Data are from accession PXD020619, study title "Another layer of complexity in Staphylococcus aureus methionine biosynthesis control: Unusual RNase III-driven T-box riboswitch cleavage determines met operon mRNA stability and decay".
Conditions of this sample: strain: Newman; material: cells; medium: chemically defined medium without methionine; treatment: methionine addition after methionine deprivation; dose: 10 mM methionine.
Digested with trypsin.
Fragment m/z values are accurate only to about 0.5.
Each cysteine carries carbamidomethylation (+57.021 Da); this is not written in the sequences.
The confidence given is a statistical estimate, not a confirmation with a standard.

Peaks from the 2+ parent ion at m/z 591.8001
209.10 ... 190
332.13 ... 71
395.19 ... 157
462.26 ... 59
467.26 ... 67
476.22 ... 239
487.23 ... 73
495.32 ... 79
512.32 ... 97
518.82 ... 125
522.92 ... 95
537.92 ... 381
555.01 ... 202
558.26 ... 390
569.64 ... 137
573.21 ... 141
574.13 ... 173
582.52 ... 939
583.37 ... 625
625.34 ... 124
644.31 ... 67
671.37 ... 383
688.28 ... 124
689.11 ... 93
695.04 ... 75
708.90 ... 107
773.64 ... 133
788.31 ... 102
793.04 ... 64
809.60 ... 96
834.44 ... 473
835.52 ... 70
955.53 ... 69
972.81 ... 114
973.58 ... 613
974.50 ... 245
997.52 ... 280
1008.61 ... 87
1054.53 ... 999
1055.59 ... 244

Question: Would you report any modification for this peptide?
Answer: No, nothing to report.

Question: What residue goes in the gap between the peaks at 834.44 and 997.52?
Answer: The gap amounts to 163.08; the matching residue is tyrosine (Y) at residue mass 163.06.

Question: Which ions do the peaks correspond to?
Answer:
395.19	y3
558.26	y4
671.37	y5
834.44	y6
997.52	y7
1054.53	y8
512.32	b4
625.34	b5
788.31	b6
1008.61	b8
332.13	b3-NH3
495.32	b4-NH3
582.52	precursor-H2O^2
835.52	y6 iso1
1055.59	y8 iso1

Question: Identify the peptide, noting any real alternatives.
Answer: KGYYLYGYR 0.99

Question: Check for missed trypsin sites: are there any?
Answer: 1: after K1.

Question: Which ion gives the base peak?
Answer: The ion y8 accounts for m/z 1054.53: the last 8 residues (GYYLYGYR), charge 1+.

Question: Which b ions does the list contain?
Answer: b4, b5, b6 and b8.